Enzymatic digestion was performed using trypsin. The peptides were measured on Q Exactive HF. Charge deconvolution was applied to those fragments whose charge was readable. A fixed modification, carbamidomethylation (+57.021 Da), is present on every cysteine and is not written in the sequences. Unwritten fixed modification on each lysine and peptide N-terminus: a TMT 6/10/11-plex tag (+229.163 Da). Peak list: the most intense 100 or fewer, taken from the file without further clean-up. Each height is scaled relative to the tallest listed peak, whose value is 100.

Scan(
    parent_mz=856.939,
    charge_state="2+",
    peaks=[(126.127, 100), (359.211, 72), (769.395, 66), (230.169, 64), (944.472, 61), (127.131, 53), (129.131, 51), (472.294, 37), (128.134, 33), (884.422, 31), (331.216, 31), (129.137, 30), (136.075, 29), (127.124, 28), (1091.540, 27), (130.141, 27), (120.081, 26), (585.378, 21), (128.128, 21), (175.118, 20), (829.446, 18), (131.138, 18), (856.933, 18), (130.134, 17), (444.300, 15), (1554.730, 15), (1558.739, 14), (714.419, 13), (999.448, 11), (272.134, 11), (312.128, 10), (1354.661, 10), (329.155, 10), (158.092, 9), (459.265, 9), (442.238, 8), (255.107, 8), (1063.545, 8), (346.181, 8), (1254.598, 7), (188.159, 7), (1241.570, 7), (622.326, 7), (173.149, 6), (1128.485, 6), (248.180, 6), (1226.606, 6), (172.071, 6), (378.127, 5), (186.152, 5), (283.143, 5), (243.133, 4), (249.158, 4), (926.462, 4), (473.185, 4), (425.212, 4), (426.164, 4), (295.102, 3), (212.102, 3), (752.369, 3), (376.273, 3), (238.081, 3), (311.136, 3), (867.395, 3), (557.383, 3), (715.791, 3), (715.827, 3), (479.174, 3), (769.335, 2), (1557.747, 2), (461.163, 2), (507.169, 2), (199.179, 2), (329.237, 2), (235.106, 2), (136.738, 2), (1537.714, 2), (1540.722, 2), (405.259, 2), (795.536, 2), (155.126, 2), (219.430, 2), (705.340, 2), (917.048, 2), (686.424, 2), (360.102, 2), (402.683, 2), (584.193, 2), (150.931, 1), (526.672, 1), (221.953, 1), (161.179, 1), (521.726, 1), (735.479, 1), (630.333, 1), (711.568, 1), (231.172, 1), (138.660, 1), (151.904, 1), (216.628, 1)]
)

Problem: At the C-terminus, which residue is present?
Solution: R, arginine.

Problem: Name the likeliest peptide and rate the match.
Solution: ELLEDDFYIGNR - near certain, 99%

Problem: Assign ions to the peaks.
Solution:
- F immonium, 120.081
- reporter ion, 126.127
- reporter ion, 127.124
- reporter ion, 127.131
- reporter ion, 128.128
- reporter ion, 128.134
- reporter ion, 129.131
- reporter ion, 129.137
- reporter ion, 130.134
- reporter ion, 130.141
- reporter ion, 131.138
- Y immonium, 136.075
- y1-NH3, 158.092
- internal-GN, 172.071
- y1, 175.118
- intact tag, 230.169
- intact tag isotope, 231.172
- internal-LE, 243.133
- y2-NH3, 272.134
- internal-FY-CO, 283.143
- internal-FY, 311.136
- y3-NH3, 329.155
- a1, 331.216
- y3, 346.181
- b1, 359.211
- internal-EDD, 360.102
- internal-DDF, 378.127
- internal-DFY, 426.164
- y4-NH3, 442.238
- a2, 444.300
- y4, 459.265
- b2, 472.294
- internal-LEDD, 473.185
- internal-EDDF, 507.169
- a3, 557.383
- b3, 585.378
- y5, 622.326
- a4, 686.424
- b4, 714.419
- y6-NH3, 752.369
- y6, 769.395
- b5, 829.446
- p++, 856.933
- y7-NH3, 867.395
- y7, 884.422
- b6-H2O, 926.462
- b6, 944.472
- y8, 999.448
- a7, 1063.545
- b7, 1091.540
- y9, 1128.485
- a8, 1226.606
- y10, 1241.570
- b8, 1254.598
- y11, 1354.661

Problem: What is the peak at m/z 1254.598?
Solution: For m/z 1254.598, the assignment is b8: the first 8 residues (ELLEDDFY), charge 1+.

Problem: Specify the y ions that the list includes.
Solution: y1, y3, y4, y5, y6, y7, y8, y9, y10 and y11.

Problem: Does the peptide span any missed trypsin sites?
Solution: No, none.